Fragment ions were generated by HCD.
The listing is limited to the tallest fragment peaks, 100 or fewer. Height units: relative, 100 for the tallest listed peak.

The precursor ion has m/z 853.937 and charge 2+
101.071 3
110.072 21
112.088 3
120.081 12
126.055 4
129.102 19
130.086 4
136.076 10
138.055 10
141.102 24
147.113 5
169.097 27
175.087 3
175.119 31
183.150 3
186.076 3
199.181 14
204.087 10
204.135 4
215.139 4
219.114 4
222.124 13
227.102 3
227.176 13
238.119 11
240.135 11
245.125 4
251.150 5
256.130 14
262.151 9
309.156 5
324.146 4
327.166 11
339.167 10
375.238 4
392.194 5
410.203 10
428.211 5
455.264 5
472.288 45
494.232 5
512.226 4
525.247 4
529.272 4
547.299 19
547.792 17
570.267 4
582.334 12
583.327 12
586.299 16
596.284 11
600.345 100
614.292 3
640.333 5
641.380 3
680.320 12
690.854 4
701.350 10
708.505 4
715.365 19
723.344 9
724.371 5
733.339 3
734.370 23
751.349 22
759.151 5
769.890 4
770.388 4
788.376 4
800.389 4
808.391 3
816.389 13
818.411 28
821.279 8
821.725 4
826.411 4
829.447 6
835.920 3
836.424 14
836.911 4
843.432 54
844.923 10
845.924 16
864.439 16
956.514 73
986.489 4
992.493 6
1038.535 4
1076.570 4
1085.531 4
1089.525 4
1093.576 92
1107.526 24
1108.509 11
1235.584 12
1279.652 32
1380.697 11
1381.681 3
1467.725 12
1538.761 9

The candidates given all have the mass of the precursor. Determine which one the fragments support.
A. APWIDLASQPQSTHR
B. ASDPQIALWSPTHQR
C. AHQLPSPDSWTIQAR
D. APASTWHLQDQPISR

It is D, APASTWHLQDQPISR. Series b and y, matched ions: 5 for A, 2 for B, 3 for C and 29 for D.

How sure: 0.99
What each peak is:
101.07	immonium Q
110.07	immonium H
112.09	immonium R-NH3
141.10	a2
169.10	b2
175.12	y1
222.12	b3-H2O
238.12	internal PAS-H2O
240.14	b3
245.13	y2-NH3
251.15	internal HL
256.13	internal PAS
262.15	y2
309.16	b4-H2O
324.15	internal WH
327.17	b4
375.24	y3
410.20	b5-H2O
428.21	b5
455.26	y4-NH3
472.29	y4
494.23	internal HLQD
512.23	internal STWH
547.30	y9^2+
582.33	y5-H2O
583.33	y5-NH3
586.30	a6
596.28	b6-H2O
600.35	y5
614.29	b6
640.33	y10^2+
690.85	y11^2+
715.37	y6
733.34	b7-H2O
734.37	y12^2+
751.35	b7
769.89	y13^2+
770.39	y13^2+ isotope
818.41	y14^2+
826.41	y7-NH3
843.43	y7
844.92	p-H2O^2+
864.44	b8
956.51	y8
992.49	b9
1089.53	b10-H2O
1093.58	y9
1107.53	b10
1235.58	b11
1279.65	y10
1380.70	y11
1467.73	y12
1538.76	y13